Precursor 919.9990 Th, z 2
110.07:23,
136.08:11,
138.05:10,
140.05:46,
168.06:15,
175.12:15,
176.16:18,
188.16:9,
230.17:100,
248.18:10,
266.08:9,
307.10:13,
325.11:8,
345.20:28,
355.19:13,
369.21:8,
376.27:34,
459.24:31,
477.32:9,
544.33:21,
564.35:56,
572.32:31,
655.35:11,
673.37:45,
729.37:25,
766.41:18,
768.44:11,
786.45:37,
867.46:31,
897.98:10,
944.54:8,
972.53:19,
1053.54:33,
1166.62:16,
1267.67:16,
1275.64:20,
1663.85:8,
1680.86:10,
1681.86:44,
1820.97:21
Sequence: [TMT6plex]-DNLTLWTSDSTK[TMT6plex] 0.99
Modified residues: a TMT 6/10/11-plex tag on the N-terminus and a TMT 6/10/11-plex tag on K12 | Elemental formula: C75[13C]8H133N17[15N]2O27 | Calculated monoisotopic mass: 1837.9827 Da | Observed mass: 1837.983 Da | Stretches of unproven order: S8-D9
Explained peaks:
- y1, 376.27
- y2, 477.32
- y3, 564.35
- y5, 766.41
- y6, 867.46
- y7, 1053.54
- y8, 1166.62
- y9, 1267.67
- b1, 345.20
- b2, 459.24
- b3, 572.32
- b4, 673.37
- b5, 786.45
- b6, 972.53
- b9, 1275.64
- b4-H2O, 655.35
- b5-H2O, 768.44
- a3, 544.33
- a6, 944.54
- tag ion, 230.17

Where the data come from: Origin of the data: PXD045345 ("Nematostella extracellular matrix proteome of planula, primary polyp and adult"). Derived from Nematostella vectensis. Conditions of this sample: material: decellularized mesoglea (extracellular matrix). The proteins were cleaved with trypsin. MS instrument: Q Exactive.